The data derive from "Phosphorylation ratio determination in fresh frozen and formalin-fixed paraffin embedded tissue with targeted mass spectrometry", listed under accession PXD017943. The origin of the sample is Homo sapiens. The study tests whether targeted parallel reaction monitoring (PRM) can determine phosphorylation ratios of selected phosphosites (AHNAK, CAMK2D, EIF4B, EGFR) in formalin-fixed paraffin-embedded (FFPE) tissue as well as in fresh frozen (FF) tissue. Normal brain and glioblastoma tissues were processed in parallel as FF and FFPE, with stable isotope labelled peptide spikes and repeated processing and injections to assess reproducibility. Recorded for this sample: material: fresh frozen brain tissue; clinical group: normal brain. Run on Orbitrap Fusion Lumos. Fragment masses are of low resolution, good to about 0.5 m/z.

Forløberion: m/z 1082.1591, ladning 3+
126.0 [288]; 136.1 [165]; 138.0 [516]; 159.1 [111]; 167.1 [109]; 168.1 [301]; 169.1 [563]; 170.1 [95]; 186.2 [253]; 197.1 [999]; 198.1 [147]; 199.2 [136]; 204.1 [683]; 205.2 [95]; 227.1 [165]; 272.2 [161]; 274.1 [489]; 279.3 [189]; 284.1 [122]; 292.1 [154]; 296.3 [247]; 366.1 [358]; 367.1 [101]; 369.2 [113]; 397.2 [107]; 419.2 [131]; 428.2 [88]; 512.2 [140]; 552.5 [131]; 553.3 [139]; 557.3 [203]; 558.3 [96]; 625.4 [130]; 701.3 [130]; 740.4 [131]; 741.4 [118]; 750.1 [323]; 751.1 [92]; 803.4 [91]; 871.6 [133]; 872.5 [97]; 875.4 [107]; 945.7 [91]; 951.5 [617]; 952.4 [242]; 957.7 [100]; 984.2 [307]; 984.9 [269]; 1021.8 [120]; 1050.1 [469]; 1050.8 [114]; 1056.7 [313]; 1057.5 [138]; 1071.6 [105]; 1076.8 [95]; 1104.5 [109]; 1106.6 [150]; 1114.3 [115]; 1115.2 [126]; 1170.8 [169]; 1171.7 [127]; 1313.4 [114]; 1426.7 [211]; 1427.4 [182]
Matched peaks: -
Proposed peptides: not identified
Precursor neutral mass: 3243.455 Da